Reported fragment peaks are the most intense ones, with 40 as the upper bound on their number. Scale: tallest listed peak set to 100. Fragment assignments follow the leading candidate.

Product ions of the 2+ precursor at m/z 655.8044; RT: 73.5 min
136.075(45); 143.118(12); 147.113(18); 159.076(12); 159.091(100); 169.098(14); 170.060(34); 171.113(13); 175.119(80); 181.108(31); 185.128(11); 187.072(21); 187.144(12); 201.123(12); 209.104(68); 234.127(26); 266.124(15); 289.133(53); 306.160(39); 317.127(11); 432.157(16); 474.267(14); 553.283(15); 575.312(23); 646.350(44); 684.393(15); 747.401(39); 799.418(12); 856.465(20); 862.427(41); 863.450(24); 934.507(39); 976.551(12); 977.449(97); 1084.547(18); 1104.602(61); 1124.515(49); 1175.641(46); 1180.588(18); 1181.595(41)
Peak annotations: immonium W (159.091), y9 (977.449), y1 (175.119), y10 (1124.515), y6 (646.350), y8 (862.427), a2 (306.160), y7 (747.401), y5 (575.312), y4 (474.267), int GL (171.113), int TG (159.076), int GL-CO (143.118)
Candidate: WFDDTATGLER
P(correct): 0.99
Modified residues: none
Theoretical neutral mass: 1309.5939 Da
Matched intensity: 44%
Cleavages seen: 8 of 10
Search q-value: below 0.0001
Protein match: Ubiquinone biosynthesis hydroxylase, UbiH/UbiF/VisC/COQ6 family (Rmet_3191, Q1LIG3)
Position in protein: 198-208

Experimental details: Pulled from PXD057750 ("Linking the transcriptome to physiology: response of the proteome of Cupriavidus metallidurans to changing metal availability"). Source organism: Cupriavidus metallidurans CH34. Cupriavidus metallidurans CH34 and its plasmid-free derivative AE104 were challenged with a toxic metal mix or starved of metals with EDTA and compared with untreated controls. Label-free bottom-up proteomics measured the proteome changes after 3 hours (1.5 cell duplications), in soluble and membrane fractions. Conditions of this sample: medium: Tris-buffered mineral salt medium with sodium gluconate. The proteins were cleaved with trypsin. Fragmentation was carried out by HCD, with Orbitrap Exploris 480 as the instrument.